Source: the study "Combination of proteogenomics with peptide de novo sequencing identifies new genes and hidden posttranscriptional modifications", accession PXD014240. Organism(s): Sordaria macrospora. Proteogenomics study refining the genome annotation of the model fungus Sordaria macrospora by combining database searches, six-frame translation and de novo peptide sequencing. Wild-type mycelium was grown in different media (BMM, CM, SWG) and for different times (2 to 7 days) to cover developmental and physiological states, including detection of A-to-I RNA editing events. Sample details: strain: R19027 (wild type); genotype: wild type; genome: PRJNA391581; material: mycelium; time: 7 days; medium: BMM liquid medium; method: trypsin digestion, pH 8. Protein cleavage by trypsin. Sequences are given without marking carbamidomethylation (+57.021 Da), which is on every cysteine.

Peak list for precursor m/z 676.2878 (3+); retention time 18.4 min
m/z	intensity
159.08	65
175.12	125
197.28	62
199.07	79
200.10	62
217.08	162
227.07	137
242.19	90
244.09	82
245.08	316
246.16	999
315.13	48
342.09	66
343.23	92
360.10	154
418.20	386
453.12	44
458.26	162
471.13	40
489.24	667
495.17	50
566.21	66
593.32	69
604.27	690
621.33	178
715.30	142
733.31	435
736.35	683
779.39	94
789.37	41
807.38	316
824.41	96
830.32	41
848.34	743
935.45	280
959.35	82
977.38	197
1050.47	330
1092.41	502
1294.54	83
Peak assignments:
175.12,y(1)
246.16,y(2)
418.20,y(4)
489.24,y(5)
604.27,y(6)
733.31,y(7)
848.34,y(8)
977.38,y(9)
1092.41,y(10)
242.19,b(2)
343.23,b(3)
458.26,b(4)
621.33,b(5)
736.35,b(6)
807.38,b(7)
935.45,b(8)
1050.47,b(9)
1294.54,b(11)
715.30,y(7)-H2O
830.32,y(8)-H2O
789.37,b(7)-H2O
593.32,a(5)
199.07,int TD-H2O
200.10,int AQ
217.08,int TD
227.07,int DE-H2O
244.09,int QD
245.08,int DE
315.13,int DAQ
342.09,int DED-H2O
360.10,int DED
495.17,int TDYD
Best candidate: KITDYDAQDEDEDAGDAR
Assignment confidence: 0.99
Runners-up: -
Elemental formula: C81H123N23O38
Calculated mass: 2025.8399 Da
Precursor error: +0.8 ppm
Matched intensity: 94%
Bond coverage: 15 of 17
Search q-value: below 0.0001
Protein: RNA helicase (SMACR_04342, A0A8S9A3V3)
Organism: Sordaria macrospora
Precursor neutral mass: 2025.842 Da